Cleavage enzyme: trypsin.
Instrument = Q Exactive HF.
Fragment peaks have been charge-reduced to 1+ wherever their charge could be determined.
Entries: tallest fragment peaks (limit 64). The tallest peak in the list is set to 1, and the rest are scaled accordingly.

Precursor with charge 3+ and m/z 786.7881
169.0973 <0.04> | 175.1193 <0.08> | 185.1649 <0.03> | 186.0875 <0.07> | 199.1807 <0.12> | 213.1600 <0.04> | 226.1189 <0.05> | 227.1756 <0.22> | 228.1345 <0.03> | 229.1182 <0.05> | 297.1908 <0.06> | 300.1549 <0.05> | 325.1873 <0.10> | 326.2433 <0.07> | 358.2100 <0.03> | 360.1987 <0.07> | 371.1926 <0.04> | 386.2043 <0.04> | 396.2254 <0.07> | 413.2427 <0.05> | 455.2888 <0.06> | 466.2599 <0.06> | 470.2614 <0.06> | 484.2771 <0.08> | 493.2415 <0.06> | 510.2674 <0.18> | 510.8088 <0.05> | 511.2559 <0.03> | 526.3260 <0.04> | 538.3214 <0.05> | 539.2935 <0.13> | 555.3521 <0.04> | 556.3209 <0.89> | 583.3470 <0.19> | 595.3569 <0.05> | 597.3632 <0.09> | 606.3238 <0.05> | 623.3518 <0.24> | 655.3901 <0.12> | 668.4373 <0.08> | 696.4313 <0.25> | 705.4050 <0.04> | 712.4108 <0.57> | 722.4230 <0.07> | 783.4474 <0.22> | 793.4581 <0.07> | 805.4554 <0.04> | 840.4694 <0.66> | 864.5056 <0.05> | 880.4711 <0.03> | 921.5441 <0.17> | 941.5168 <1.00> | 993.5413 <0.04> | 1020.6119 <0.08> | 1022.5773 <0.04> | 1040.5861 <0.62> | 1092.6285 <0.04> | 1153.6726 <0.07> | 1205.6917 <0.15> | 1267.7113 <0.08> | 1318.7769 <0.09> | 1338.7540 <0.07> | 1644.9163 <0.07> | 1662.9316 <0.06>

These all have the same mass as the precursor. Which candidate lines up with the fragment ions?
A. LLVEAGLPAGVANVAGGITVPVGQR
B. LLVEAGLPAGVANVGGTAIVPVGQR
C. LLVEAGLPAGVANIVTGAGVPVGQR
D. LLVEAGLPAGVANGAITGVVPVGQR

LLVEAGLPAGVANIVTGAGVPVGQR, candidate C.

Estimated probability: 99%
Labelled peaks:
ion	m/z
int PA	169.0973
y1	175.1193
int LV-CO	185.1649
int AN	186.0875
a2	199.1807
int LV	213.1600
int PAG	226.1189
b2	227.1756
int NI	228.1345
int VE	229.1182
int VEA	300.1549
int PAGV	325.1873
b3	326.2433
y3	360.1987
int EAGL	371.1926
int PAGVA	396.2254
int LVEA	413.2427
b4	455.2888
int PAGVAN	510.2674
b5	526.3260
y5-NH3	539.2935
a6	555.3521
y5	556.3209
b6	583.3470
y6	655.3901
a7	668.4373
b7	696.4313
y7	712.4108
y8	783.4474
y9	840.4694
b10	921.5441
y10	941.5168
b11	1020.6119
y11-H2O	1022.5773
y11	1040.5861
y12	1153.6726
b13	1205.6917
y13	1267.7113
b14	1318.7769
y14	1338.7540
y18-H2O	1644.9163
y18	1662.9316